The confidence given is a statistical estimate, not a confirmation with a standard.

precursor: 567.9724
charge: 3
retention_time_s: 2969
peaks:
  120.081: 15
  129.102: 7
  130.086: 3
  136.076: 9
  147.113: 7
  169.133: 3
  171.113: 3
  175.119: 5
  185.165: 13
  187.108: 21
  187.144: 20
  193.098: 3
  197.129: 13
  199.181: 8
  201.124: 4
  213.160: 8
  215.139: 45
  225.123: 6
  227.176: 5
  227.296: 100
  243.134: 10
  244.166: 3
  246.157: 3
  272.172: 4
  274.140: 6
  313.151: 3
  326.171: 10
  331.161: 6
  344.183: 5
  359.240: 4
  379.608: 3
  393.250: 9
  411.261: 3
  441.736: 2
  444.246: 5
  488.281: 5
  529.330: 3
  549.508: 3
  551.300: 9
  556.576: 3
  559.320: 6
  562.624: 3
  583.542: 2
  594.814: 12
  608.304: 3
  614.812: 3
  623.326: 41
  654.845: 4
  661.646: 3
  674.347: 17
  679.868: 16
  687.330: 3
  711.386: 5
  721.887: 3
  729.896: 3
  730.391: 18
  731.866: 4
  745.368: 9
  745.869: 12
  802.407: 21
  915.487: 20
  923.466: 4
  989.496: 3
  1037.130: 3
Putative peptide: ELTIGSK[Carboxymethyl]LQDAEIAR
Assignment confidence: 75%
Peak annotations:
171.113: internal IG
175.119: y(1)
215.139: a(2)
225.123: b(2)-H2O
243.134: b(2)
246.157: y(2)
274.140: internal SK[Carboxymethyl]
313.151: internal GSK[Carboxymethyl]-H2O
326.171: b(3)-H2O
331.161: internal GSK[Carboxymethyl]
344.183: b(3)
359.240: y(3)
444.246: internal IGSK[Carboxymethyl]
488.281: y(4)
551.300: y(9)(2+)
559.320: y(5)
594.814: y(10)(2+)
614.812: y(11)-NH3(2+)
623.326: y(11)(2+)
674.347: y(6)
679.868: y(12)(2+)
730.391: y(13)(2+)
802.407: y(7)
915.487: y(8)

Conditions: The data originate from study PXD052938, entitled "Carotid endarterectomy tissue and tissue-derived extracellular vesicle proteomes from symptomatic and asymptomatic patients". The biological source of the sample is Homo sapiens. Carotid endarterectomy specimens from symptomatic and asymptomatic patients were dissected into the maximally diseased plaque zone and adjacent marginal zones. Extracellular vesicles were isolated from each region and profiled by label-free proteomics alongside a subset of intact tissues. The aim is to see how the plaque vesicle proteome differs by symptom status and tissue region. Peptides were produced with trypsin as the protease. The instrument was Orbitrap Exploris 480, and the fragmentation method was HCD.